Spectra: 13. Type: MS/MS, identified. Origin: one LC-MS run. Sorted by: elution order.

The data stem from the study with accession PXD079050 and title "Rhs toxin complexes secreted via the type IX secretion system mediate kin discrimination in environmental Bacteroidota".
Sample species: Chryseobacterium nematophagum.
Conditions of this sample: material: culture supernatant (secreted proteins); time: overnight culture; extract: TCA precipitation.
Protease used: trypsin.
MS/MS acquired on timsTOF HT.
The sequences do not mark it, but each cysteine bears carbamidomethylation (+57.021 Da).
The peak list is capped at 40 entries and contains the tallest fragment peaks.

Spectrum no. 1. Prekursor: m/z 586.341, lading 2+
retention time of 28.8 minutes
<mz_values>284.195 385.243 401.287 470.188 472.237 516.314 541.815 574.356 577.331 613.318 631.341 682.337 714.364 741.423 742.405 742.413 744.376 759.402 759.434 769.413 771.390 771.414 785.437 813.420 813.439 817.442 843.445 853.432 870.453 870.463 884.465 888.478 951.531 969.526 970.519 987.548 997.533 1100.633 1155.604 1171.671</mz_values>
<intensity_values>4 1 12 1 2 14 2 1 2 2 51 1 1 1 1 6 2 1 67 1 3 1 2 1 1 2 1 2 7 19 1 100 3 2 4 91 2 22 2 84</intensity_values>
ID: ALVEKDDLIR (almost certain)
Monoisotopic mass: 1170.6608 Da
Bond coverage: 8 of 9
Residues whose order the peaks leave open: I9-R10
Matched peaks:
  284.195 b3+
  401.287 y3+
  472.237 int. VEKD
  516.314 y4+
  541.815 y9-H2O++
  577.331 parent-H2O++
  631.341 y5+
  741.423 y6-H2O+
  742.413 y6-NH3+
  759.434 y6+
  771.390 b7+
  870.463 y7-H2O+
  884.465 b8+
  888.478 y7+
  970.519 y8-NH3+
  987.548 y8+
  1100.633 y9+
  1171.671 parent+

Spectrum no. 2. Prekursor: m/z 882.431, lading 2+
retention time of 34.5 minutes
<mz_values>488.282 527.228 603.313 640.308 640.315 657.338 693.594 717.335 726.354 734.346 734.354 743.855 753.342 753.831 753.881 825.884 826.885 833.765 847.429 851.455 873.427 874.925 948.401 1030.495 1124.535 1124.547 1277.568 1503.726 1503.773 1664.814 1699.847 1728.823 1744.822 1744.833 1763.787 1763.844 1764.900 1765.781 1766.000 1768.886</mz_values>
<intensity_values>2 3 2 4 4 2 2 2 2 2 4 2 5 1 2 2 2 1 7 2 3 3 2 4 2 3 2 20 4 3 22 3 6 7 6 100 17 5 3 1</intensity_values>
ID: LM[+15.9949]HEINYIMDNNIK (almost certain)
Monoisotopic mass: 1762.8382 Da
Bond coverage: 8 of 13
Residues whose order the peaks leave open: H3-E4, N6-Y7, N11-K14
Matched peaks:
  488.282 y4+
  527.228 b4+
  603.313 y5+
  640.315 b5+
  717.335 y6-NH3+
  734.354 y6+
  743.855 y12-NH3++
  825.884 y13++
  847.429 y7+
  873.427 parent-H2O++
  1030.495 b8+
  1124.535 y9+
  1503.726 y12+
  1763.844 parent+

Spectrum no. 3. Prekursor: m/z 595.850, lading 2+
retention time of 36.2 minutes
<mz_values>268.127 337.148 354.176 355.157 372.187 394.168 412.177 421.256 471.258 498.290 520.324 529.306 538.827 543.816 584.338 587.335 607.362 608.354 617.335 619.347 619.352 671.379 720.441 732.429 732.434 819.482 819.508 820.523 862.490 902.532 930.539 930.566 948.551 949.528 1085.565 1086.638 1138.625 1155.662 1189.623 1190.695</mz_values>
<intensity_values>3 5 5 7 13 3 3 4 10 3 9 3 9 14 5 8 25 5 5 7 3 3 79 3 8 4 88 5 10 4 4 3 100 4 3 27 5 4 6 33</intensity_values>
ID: NKEVLSVVFR (almost certain)
Monoisotopic mass: 1189.6819 Da
Bond coverage: 7 of 9
Organism: Chryseobacterium nematophagum
Residues whose order the peaks leave open: V8-R10
Matched peaks:
  354.176 b3-H2O+
  355.157 b3-NH3+
  372.187 b3+
  421.256 y3+
  471.258 b4+
  520.324 y4+
  538.827 y9++
  584.338 b5+
  587.335 parent-NH3++
  607.362 y5+
  671.379 b6+
  720.441 y6+
  819.508 y7+
  930.539 y8-H2O+
  948.551 y8+
  1190.695 parent+

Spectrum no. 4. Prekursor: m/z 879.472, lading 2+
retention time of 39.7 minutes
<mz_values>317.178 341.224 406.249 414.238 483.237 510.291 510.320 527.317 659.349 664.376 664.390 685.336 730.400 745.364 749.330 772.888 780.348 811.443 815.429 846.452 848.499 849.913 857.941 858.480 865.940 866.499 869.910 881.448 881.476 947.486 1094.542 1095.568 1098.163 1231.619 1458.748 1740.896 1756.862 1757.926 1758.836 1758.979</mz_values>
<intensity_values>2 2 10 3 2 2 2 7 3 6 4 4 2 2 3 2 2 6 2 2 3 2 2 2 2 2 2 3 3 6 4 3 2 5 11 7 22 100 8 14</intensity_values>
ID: VTVNIHFPTVEDMKK (highly likely)
Monoisotopic mass: 1756.9182 Da
Bond coverage: 6 of 14
Organism: Chryseobacterium nematophagum
Residues whose order the peaks leave open: V1-V3, P8-D12, M13-K15
Matched peaks:
  406.249 y3+
  414.238 b4+
  483.237 int. HFPT
  510.291 b5-NH3+
  527.317 b5+
  664.376 b6+
  811.443 b7+
  947.486 y8+
  1094.542 y9+
  1231.619 y10+
  1458.748 y12+
  1757.926 parent+

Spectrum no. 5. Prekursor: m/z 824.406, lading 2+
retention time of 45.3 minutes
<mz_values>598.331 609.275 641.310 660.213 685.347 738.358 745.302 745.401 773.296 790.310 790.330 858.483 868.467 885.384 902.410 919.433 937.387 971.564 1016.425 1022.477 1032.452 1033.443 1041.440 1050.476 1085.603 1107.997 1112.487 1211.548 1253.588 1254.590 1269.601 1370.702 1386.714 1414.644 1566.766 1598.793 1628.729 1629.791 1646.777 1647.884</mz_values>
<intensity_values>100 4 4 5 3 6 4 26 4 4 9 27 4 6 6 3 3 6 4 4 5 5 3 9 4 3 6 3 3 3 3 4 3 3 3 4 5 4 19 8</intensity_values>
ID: MEMNGNILFPPTQR (highly likely)
Monoisotopic mass: 1646.7909 Da
Bond coverage: 5 of 13
Residues whose order the peaks leave open: M1-G5, P10-R14
Matched peaks:
  598.331 y5+
  660.213 b6-NH3+
  745.401 y6+
  773.296 b7-NH3+
  790.330 b7+
  858.483 y7+
  971.564 y8+
  1022.477 a9+
  1033.443 b9-NH3+
  1050.476 b9+
  1085.603 y9+
  1370.702 y12-NH3+

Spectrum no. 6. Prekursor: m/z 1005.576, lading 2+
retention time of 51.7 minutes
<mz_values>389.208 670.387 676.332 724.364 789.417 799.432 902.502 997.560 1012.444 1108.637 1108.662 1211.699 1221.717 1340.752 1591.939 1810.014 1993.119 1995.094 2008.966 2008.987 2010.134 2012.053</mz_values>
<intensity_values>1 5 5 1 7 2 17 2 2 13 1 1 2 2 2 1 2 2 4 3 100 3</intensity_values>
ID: ISSMKELLPVLEPIAQGGK (highly likely)
Monoisotopic mass: 2009.1231 Da
Bond coverage: 7 of 18
Organism: Chryseobacterium nematophagum
Residues whose order the peaks leave open: I1-S2, S3-M4, K5-E6, P9-L11, P13-K19
Matched peaks:
  670.387 y7+
  676.332 b6+
  789.417 b7+
  799.432 y8+
  902.502 b8+
  1108.637 y11+
  1211.699 b11+
  1221.717 y12+
  1340.752 b12+
  1591.939 y15+
  1810.014 y17+
  2010.134 parent+

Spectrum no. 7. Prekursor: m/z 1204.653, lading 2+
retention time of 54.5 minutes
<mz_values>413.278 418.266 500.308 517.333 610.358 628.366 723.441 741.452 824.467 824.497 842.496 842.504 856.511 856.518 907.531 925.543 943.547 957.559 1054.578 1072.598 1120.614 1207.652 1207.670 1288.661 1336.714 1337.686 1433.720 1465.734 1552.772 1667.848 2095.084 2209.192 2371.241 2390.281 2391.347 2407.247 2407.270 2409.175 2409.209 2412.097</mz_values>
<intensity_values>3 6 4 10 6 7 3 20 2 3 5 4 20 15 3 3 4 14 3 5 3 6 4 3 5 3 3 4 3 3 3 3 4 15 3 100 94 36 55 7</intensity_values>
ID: SLIVSQLTTEESYTPEIVTGLK (almost certain)
Monoisotopic mass: 2407.2734 Da
Bond coverage: 14 of 21
Residues whose order the peaks leave open: S1-I3, P15-I17, T19-K22
Matched peaks:
  413.278 b4+
  418.266 y4+
  500.308 b5+
  517.333 y5+
  610.358 b6-H2O+
  628.366 b6+
  723.441 b7-H2O+
  741.452 b7+
  824.497 b8-H2O+
  842.496 b8+
  856.511 y8+
  925.543 b9-H2O+
  943.547 b9+
  957.559 y9+
  1054.578 b10-H2O+
  1072.598 b10+
  1120.614 y10+
  1207.652 y11+
  1288.661 b12+
  1336.714 y12+
  1433.720 b13-H2O+
  1465.734 y13+
  1552.772 b14+
  1667.848 y15+
  2095.084 y19+

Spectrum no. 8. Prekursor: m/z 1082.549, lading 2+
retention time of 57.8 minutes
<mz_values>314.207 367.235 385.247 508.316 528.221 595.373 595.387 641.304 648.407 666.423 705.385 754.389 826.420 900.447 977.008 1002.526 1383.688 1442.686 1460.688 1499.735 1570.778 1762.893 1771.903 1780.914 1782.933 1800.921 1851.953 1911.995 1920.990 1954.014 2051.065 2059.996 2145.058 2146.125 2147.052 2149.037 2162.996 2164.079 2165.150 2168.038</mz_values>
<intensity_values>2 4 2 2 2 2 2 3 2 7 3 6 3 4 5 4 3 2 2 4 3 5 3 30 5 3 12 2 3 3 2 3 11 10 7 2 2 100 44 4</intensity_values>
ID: NEHFLIFNFPNSDISLTR (highly likely)
Monoisotopic mass: 2163.0749 Da
Bond coverage: 6 of 17
Organism: Chryseobacterium nematophagum
Residues whose order the peaks leave open: N1-E2, H3-F4, F7-F9, P10-S12, D13-R18
Matched peaks:
  528.221 b4+
  641.304 b5+
  754.389 b6+
  1002.526 y9+
  1442.686 b12-H2O+
  1460.688 b12+
  1920.990 y16+
  2164.079 parent+

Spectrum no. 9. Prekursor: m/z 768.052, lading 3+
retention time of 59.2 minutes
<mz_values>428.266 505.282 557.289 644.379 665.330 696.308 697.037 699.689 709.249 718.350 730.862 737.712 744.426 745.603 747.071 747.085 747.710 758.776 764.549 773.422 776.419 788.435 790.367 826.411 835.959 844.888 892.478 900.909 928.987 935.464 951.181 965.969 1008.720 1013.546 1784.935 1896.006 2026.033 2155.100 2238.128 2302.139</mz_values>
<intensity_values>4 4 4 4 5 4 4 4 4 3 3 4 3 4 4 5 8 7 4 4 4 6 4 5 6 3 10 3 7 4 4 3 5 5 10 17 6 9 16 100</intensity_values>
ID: M[+15.9949]EELDLILESVKHDMDAAVK (highly likely)
Monoisotopic mass: 2301.1232 Da
Bond coverage: 5 of 19
Organism: Chryseobacterium nematophagum
Residues whose order the peaks leave open: E3-L4, D5-L8, E9-S10, V11-K20
Matched peaks:
  557.289 y10++
  665.330 y12++
  826.411 b14-NH3++
  892.478 y16++
  1013.546 y18++
  2026.033 y18+
  2155.100 y19+
  2302.139 parent+

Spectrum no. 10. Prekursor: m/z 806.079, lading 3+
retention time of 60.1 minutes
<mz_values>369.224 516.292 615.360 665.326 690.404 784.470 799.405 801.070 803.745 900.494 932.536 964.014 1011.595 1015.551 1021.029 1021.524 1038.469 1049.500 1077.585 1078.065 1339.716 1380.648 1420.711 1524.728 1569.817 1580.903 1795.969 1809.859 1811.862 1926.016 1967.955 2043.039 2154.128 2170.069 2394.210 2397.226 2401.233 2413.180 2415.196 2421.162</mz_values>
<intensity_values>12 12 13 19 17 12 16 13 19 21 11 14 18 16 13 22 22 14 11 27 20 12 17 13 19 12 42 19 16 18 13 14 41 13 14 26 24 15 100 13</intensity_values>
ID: FDLDESEIKPYFEITTVLEK (highly likely)
Monoisotopic mass: 2415.2097 Da
Bond coverage: 7 of 19
Residues whose order the peaks leave open: F1-D2, E5-E7, I8-K9, P10-F12, E13-I14, T15-K20
Matched peaks:
  690.404 y6+
  932.536 y8+
  1021.029 y17++
  1021.524 y17++ isotope
  1339.716 y11+
  1580.903 y13+
  1809.859 b15-H2O+
  1926.016 y16+
  2154.128 y18+

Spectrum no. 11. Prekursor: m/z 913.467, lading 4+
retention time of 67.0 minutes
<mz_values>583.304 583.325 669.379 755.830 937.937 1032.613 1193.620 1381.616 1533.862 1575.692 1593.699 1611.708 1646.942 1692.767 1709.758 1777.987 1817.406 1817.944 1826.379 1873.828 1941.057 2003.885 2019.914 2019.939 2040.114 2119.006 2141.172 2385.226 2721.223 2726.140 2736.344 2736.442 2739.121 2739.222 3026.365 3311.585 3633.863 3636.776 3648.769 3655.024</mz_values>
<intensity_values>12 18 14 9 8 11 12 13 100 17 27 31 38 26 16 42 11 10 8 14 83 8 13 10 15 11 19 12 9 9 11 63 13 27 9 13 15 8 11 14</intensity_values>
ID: FGQHLNAYTSFDETVYMLPVPLDKPGNLDAGLK (highly likely)
Monoisotopic mass: 3649.8127 Da
Bond coverage: 10 of 32
Residues whose order the peaks leave open: F1-L5, N6-F11, P19-V20, P21-K33
Matched peaks:
  583.304 b5+
  669.379 y13++
  755.830 b13++
  1381.616 b12+
  1533.862 y15+
  1593.699 b14-H2O+
  1611.708 b14+
  1646.942 y16+
  1692.767 b15-H2O+
  1777.987 y17+
  1873.828 b16+
  1941.057 y18+
  2040.114 y19+
  2141.172 y20+
  2385.226 y22+

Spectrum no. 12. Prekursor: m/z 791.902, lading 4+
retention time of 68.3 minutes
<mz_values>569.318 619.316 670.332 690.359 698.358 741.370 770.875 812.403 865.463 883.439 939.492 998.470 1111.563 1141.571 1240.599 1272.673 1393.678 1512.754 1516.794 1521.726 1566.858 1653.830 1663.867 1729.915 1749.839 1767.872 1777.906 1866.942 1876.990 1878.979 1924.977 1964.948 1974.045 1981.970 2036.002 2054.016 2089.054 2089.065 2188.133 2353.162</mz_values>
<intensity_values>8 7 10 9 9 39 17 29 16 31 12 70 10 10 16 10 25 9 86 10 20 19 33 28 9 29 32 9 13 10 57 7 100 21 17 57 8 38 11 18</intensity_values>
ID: LAHYANAAADIEFNFPFGFKELEGIHSR (highly likely)
Monoisotopic mass: 3163.5516 Da
Bond coverage: 13 of 27
Organism: Chryseobacterium nematophagum
Residues whose order the peaks leave open: L1-N6, P16-F17, G18-L22, G24-R28
Matched peaks:
  569.318 y5+
  670.332 b6+
  698.358 y6+
  741.370 b7+
  812.403 b8+
  883.439 b9+
  998.470 b10+
  1111.563 b11+
  1141.571 y19++
  1240.599 b12+
  1272.673 y11+
  1516.794 y13+
  1663.867 y14+
  1777.906 y15+
  1924.977 y16+
  2036.002 y17-H2O+
  2054.016 y17+
  2353.162 y20+

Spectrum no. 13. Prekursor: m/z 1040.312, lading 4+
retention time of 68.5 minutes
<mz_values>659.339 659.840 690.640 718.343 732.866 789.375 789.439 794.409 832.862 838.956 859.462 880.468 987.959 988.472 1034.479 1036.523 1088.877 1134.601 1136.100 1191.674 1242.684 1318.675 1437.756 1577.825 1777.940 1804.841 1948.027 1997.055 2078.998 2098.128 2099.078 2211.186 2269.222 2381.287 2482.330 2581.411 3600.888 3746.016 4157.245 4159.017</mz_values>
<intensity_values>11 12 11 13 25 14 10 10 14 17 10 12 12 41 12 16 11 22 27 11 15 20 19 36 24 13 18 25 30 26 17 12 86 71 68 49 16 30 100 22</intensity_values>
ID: VEIAFDLASKNEFLVTLGITPTRPDIGYGYIQFVDKK (highly likely)
Monoisotopic mass: 4157.2089 Da
Bond coverage: 11 of 36
Residues whose order the peaks leave open: V1-A4, F5-A8, S9-E12, P21-K37
Matched peaks:
  659.339 b12++
  659.840 b12++ isotope
  732.866 b13++
  838.956 b15++
  859.462 b8+
  880.468 b16-H2O++
  1134.601 y20++
  1577.825 b14+
  1777.940 b16+
  1948.027 b18+
  1997.055 y17+
  2098.128 y18+
  2211.186 y19+
  2381.287 y21+
  2482.330 y22+
  2581.411 y23+
  3746.016 y33+